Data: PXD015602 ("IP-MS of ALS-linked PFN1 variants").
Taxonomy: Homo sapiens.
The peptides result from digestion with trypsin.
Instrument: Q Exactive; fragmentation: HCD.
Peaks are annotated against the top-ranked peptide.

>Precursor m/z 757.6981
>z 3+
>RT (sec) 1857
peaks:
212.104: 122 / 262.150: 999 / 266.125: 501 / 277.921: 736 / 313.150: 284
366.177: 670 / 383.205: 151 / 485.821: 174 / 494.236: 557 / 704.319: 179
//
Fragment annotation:
262.150: y2
704.319: y6
366.177: b3
494.236: b4
212.104: int PN
266.125: int HQ
313.150: int PNT
Match: DLHQPNTIPGM[+15.9949]PLHPETDSR - 60%
Observed mass: 2270.072 Da